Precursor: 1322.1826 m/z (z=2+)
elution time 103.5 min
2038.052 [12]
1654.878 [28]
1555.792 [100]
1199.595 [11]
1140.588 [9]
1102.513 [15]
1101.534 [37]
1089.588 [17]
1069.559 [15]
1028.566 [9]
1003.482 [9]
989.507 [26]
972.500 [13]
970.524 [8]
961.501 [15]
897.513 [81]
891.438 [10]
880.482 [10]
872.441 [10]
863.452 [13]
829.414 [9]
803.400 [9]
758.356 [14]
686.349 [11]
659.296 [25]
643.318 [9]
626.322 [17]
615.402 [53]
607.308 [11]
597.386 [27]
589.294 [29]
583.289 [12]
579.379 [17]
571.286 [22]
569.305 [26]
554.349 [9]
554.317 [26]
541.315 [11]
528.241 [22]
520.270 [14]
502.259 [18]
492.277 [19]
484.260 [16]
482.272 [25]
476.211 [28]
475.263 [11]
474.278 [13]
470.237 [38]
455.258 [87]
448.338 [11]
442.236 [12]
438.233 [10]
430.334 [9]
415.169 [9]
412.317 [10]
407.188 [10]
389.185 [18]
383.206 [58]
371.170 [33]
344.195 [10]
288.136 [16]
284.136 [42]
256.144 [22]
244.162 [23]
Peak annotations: y2 (244.162), y4 (455.258), y5 (554.317), y8 (897.513), y9 (1028.566), y14 (1555.792), y15 (1654.878), y17++ (970.524), b4 (407.188), b5 (520.270), b6 (607.308), b9 (989.507), y4-NH3 (438.233), y8-NH3 (880.482), y17-H2O++ (961.501), b3-H2O (288.136), b4-H2O (389.185), b5-H2O (502.259), b6-H2O (589.294), b7-H2O (686.349), b8-H2O (872.441), a5 (492.277), int. PFV (344.195), int. SPW (371.170), int. PWV (383.206), int. SPWV (470.237), int. PWVV (482.272)
Sequence: FGTTISPWVVPMDALMPFVVPNPK, 90%
PTMs: none
Elemental formula: C126H191N27O31S2
Mass error: -5.1 ppm
Intensity explained: 54%
Bond coverage: 11 of 23
Protein's organism: Rattus norvegicus
Measured neutral mass: 2642.351 Da

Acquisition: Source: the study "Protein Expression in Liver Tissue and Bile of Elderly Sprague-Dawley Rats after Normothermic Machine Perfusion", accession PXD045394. This sample is of Rattus norvegicus origin. Liver tissue homogenized and lyophilized; bile after 6 h perfusion; FASP digestion and desalting; nanoHPLC (UltiMate 3000) coupled to ESI-QTOF Impact II; ProteinScape label-free quantification, emPAI for bile. Sample details: strain: Sprague-Dawley; material: liver tissue. Proteins were subjected to digestion with trypsin. Mass spectrometer used: impact II.